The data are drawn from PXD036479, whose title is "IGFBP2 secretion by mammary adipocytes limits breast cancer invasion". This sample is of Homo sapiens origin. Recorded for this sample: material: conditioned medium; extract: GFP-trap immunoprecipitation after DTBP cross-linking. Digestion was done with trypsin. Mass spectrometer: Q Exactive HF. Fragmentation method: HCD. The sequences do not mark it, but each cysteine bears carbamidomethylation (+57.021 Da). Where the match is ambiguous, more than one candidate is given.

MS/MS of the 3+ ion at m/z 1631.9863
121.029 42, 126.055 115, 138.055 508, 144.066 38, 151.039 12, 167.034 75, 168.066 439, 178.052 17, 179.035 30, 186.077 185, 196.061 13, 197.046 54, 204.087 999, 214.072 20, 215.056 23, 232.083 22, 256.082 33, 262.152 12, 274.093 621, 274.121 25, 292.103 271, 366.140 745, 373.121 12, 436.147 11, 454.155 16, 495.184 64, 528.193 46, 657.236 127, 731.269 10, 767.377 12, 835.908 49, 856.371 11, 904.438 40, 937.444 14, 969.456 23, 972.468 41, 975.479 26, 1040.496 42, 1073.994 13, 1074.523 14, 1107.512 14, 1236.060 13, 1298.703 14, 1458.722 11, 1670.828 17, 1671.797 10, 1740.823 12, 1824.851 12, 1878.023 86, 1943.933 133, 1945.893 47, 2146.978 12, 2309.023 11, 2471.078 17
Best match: LCPDCPLLAPLN(+3152.10)DSR with an M+1 precursor
Estimated probability: 90%
Modifications: an N-glycan of composition HexNAc5Hex6NeuAc4 on N12 | Explained intensity: 82% | Taxon: Bos taurus | Stretches of unproven order: L1-C2, P3-L7, P10-D13, S14-R15
Annotation:
ox HexNAc fragment: 138.055
ox HexNAc fragment: 144.066
ox HexNAc-2H2O: 168.066
ox HexNAc-H2O: 186.077
ox HexNAc: 204.087
y2: 262.152
ox NeuAc-H2O: 274.093
b2: 274.121
ox NeuAc: 292.103
ox HexHexNAc: 366.140
int CPD: 373.121
ox Hex2HexNAc: 528.193
ox HexHexNAcNeuAc: 657.236
b7: 856.371
b8: 969.456
Y1²⁺: 972.468
b9: 1040.496
Y2²⁺: 1073.994
Y4²⁺: 1236.060
Y1: 1943.933